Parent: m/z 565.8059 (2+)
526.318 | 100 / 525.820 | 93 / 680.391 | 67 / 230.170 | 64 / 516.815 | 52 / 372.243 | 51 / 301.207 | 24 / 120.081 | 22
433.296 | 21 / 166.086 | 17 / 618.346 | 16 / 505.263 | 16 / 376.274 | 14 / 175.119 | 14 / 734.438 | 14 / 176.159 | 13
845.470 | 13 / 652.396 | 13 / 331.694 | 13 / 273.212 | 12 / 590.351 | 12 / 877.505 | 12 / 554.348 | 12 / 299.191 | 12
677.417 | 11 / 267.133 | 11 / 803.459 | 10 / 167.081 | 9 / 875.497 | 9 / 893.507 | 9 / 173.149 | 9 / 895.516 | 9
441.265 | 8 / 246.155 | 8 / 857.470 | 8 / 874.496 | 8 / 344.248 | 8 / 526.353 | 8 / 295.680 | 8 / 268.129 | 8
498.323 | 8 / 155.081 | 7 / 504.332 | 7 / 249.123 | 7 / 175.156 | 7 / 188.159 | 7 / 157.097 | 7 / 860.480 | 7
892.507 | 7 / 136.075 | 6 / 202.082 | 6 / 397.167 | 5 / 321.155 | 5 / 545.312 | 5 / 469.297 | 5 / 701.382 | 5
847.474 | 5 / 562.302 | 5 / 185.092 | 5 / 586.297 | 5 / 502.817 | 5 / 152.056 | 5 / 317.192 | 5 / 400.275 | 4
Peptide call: (tmt)-AAPGPGPSTF
Posterior probability: 99%
Next best: none in contention
PTMs: a TMT 6/10/11-plex tag on the N-terminus
Calculated mass: 1129.5971 Da
Precursor error: +0.2 ppm
Bonds covered: 7 of 9
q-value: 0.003
Protein: Nuclear pore complex protein Nup214 (NUP214, P35658)
Location: 511-520
Precursor neutral mass: 1129.597 Da
Residues the ladder does not order: P5-G6, P7-S8
Assigned peaks: b4 (526.318), b6 (680.391), tag ion (230.170), b2 (372.243), b1 (301.207), F immonium (120.081), y1 (166.086), a6 (652.396), a1 (273.212), y2 (267.133), a2 (344.248), a4 (498.323), y2-H2O (249.123), b3 (469.297)

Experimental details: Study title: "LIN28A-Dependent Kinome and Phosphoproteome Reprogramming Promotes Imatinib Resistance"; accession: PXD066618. Origin (species): Homo sapiens. The sample: material: cells; medium: IMDM with GlutaMAX and 10% fetal bovine serum; extract: pSer/pThr phosphopeptides (Ti4+-IMAC). Digestion enzyme: trypsin. Instrument used: Q Exactive Plus. Fragmentation used: HCD.